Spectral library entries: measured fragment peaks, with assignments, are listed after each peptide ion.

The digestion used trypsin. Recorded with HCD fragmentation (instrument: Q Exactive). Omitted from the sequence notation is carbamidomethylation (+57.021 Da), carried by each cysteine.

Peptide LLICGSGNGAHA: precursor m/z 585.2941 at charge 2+
84.045;66
84.082;119
86.097;1000 "imm. L/I"
97.487;49
101.072;54 "int. GA-CO"
102.056;76
110.072;302 "imm. H"
120.081;108
129.066;69 "int. GA"
129.103;255
130.087;39
131.118;77
133.043;68 "imm. C(cam)"
136.076;135
143.082;111
143.118;37
147.113;94
157.134;31
171.077;96
175.119;65
182.081;102
183.113;41
185.092;41
187.144;52
188.103;137
197.129;51
199.072;37
199.181;466 "a(2)"
209.103;45 "y(2)-H2O"
209.140;39
210.026;31
213.087;48
215.139;45
216.098;55
223.108;69
226.119;34
227.114;236 "y(2)"
227.176;386 "b(2)"
234.145;30
237.135;55
244.166;40
246.128;37 "int. IC-CO"
248.160;53
274.122;43 "int. IC"
298.152;32 "y(3)"
343.235;31
353.169;52
355.173;46 "y(4)"
386.187;81
406.659;31 "y(9)-H2O²⁺"
525.268;32
526.239;44 "y(6)"
553.250;31
568.273;36
613.270;55 "y(7)"
670.292;136 "y(8)"
705.333;71
728.368;136
741.273;39
812.311;36 "y(9)-H2O"
813.300;30 "y(9)-NH3"
830.322;166 "y(9)"
943.404;63 "y(10)"
953.447;36
Estimated confidence: confident, 99%

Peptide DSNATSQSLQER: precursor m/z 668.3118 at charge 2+
97.486;208
101.071;814 "imm. Q"
102.056;257 "imm. E"
110.072;667
112.051;518
120.081;367
129.066;224
129.103;540
130.087;172
136.062;353
136.076;823
147.077;178
147.113;301
152.057;1000
158.092;163 "y(1)-NH3"
159.077;164
169.061;194
173.093;238
173.129;158
175.119;706 "y(1)"
178.054;224
185.092;156
207.113;683
209.104;549
210.025;269
216.098;200
218.060;193
232.141;539
235.108;300
243.109;165
244.093;224
244.166;293
249.160;684
263.103;196
275.081;255
277.155;416
278.153;284
293.113;254
299.099;190 "b(3)-H2O"
306.145;255
315.130;203
317.108;228 "b(3)"
320.136;338
338.147;158
339.130;210
360.029;244
388.147;230 "b(4)"
389.186;292
391.161;795
466.206;260
521.237;179
551.292;183
588.301;274
632.334;339 "y(5)"
706.293;480
758.366;236
760.393;282 "y(6)"
847.429;829 "y(7)"
876.392;378
902.427;155
948.478;764 "y(8)"
1019.511;262 "y(9)"
1044.636;161
1359.391;178
Estimated confidence: confident, 99%

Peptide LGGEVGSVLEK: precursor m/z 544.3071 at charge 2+
84.045;47 "imm. E-H2O"
84.081;70 "imm. K-NH3"
86.097;1000 "imm. L/I"
87.056;21 "int. GG-CO"
97.487;28
100.076;40
101.072;33
102.055;44 "imm. E"
110.072;49
115.051;27 "int. GG"
120.081;81
129.103;129 "y(1)-H2O"
130.087;43 "y(1)-NH3"
136.076;66
143.118;49 "a(2)"
145.097;45
147.113;74 "y(1)"
155.082;55
157.134;52
171.113;98 "b(2)"
173.092;60
173.129;27
175.119;86
183.113;31
185.165;77 "int. VL-CO"
187.071;43 "int. GE"
199.181;129
201.124;42
203.103;66
213.160;45 "int. VL"
215.139;22 "int. LE-CO"
226.119;45
227.176;42
228.135;47 "b(3)"
231.098;84
235.108;35
243.134;27 "int. LE"
244.093;37 "int. GGE"
244.166;27
251.068;29
258.145;36 "y(2)-H2O"
263.103;24
270.109;52
276.156;28 "y(2)"
288.119;30
301.187;63
329.182;21 "a(4)"
357.177;32 "b(4)"
357.214;28 "y(7)-H2O²⁺"
358.208;43
389.238;44 "y(3)"
455.262;216
503.296;31
554.331;44
631.353;38
632.363;90 "y(6)"
731.432;33 "y(7)"
744.435;42
775.430;22
857.521;28
860.486;49
876.481;37
917.496;23 "y(9)"
974.516;50 "y(10)"
Estimated confidence: confident, 99%

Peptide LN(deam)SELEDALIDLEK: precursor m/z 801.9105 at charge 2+
120.081;498
123.081;203
129.103;589 "y(1)-H2O"
130.087;235 "y(1)-NH3"
136.076;414
143.118;120
147.113;394 "y(1)"
157.134;150 "int. AL-CO"
173.129;130
175.119;253
178.053;194
183.113;350
183.150;196
185.129;134 "int. AL"
189.087;243 "int. SE-CO"
197.129;171
199.072;231 "int. SE-H2O"
201.124;706 "a(2)"
203.066;187 "int. N(deam)S"
203.118;112
210.025;265
211.145;131
215.139;306 "int. EL-CO"
217.082;638 "int. SE"
225.124;163 "int. EL-H2O"
227.176;123 "int. LI"
229.119;1000 "b(2)"
240.135;112
243.134;415 "int. EL"
251.122;110
258.145;297 "y(2)-H2O"
276.155;277 "y(2)"
298.140;313 "b(3)-H2O"
300.156;366 "int. DAL"
312.156;146 "int. SEL-H2O"
314.099;478 "int. N(deam)SE-H2O"
316.114;170 "int. EDA"
316.151;353 "b(3)"
330.167;196 "int. SEL"
332.108;268 "int. N(deam)SE"
342.203;309 "int. LID"
358.161;219 "int. LED"
389.240;396 "y(3)"
399.188;213
401.204;158
411.188;148
413.240;218 "int. DALI"
427.183;382 "b(4)-H2O"
429.198;322 "int. LEDA"
445.193;280 "b(4)"
471.246;113 "int. IDLE"
504.267;824 "y(4)"
514.290;118
528.267;115
542.283;239
617.351;425 "y(5)"
657.312;190
730.436;347 "y(6)"
770.394;139
916.500;434 "y(8)"
1027.531;124 "y(9)-H2O"
1045.541;501 "y(9)"
1158.624;362 "y(10)"
1374.703;118 "y(12)"
Estimated confidence: confident, 98%

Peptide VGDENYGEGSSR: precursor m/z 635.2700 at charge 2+
97.029;225
97.487;86
101.071;59
102.055;117 "imm. E"
112.051;1000
127.050;44
129.102;223 "a(2)"
130.086;57
133.043;68
136.062;456
136.076;96 "imm. Y"
145.061;51
147.113;78
152.057;747
157.097;98 "b(2)"
158.092;101 "y(1)-NH3"
169.097;88
171.076;43
173.055;82
175.119;275 "y(1)"
180.088;158
189.087;44
201.123;91
208.072;42
209.092;43
210.025;111
217.081;130
226.082;66 "int. GEG-H2O"
226.155;60
229.118;42
229.129;47
244.093;114 "int. GEG"
244.166;157
245.077;98
258.145;46
272.125;136 "b(3)"
278.113;52
287.081;50
289.096;66
302.098;49 "int. GDE"
303.101;52
306.048;43
312.049;79
333.188;78
359.192;48
372.123;64
373.171;61 "a(4)"
401.166;91 "b(4)"
406.205;436 "y(4)"
470.187;48
494.188;45
535.244;48 "y(5)"
571.350;42
574.259;48 "y(6)-H2O"
575.243;45 "y(6)-NH3"
592.269;794 "y(6)"
617.271;64
755.331;371 "y(7)"
869.377;315 "y(8)"
981.395;55 "y(9)-NH3"
998.413;119 "y(9)"
1113.440;61 "y(10)"
1170.471;177 "y(11)"
1171.456;93
Estimated confidence: confident, 99%